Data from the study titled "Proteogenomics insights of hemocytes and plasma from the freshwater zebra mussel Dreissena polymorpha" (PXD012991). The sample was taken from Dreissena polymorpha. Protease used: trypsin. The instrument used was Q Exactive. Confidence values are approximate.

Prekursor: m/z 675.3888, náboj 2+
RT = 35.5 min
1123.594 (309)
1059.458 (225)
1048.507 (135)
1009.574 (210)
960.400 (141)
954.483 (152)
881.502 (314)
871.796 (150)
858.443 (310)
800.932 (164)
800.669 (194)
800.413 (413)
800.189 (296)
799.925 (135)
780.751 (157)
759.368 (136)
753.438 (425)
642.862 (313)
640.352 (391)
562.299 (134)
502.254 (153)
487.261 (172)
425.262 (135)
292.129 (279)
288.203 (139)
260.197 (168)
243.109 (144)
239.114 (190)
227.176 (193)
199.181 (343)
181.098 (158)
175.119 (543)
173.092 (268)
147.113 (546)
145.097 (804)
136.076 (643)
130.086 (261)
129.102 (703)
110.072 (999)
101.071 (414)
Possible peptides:
* ILNQQLTNHIR (almost certain)
Bonds covered: 7 of 10 | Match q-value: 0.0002 | From protein: dynamin GTPase (DPMN_149681, A0A9D4J4X5) | Position in protein: 226-236 | Species: Dreissena polymorpha
Fragment ions:
- 110.072: imm. H
- 175.119: y1
- 753.438: y6
- 101.071: imm. Q
- 640.352: y5
- 199.181: a2
- 881.502: y7
- 1123.594: y9
- 227.176: b2
- 288.203: y2
- 425.262: y3
- 562.299: y9 2+